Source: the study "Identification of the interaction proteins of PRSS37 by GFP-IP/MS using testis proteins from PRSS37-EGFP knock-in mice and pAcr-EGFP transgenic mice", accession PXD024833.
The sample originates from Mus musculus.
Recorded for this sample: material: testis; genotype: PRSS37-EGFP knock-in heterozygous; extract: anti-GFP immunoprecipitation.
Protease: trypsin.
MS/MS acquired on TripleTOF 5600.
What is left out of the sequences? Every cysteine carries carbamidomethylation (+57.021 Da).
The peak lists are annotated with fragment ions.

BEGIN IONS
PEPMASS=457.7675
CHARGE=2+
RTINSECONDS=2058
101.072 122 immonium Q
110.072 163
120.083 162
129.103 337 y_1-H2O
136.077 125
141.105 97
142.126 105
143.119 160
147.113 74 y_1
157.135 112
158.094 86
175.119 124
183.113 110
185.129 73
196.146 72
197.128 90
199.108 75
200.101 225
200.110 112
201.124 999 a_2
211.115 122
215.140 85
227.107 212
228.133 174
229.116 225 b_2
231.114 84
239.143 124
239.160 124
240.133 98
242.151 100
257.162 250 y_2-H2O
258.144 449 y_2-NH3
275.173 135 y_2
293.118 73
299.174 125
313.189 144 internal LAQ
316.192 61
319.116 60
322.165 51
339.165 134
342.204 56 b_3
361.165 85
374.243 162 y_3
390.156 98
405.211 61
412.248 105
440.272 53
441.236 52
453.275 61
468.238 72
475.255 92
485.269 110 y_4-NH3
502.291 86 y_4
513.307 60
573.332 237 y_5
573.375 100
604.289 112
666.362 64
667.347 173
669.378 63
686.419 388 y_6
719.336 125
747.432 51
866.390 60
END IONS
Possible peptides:
- DLLAQVQK (99%)
Mods: none
Precursor error: -3.1 ppm
Intensity explained: 43%
Bond coverage: 6 of 7
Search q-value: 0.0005
Protein: Clusterin-associated protein 1 (Cluap1, Q8R3P7)
Taxon: Mus musculus
Order not shown by the fragments: D1-L2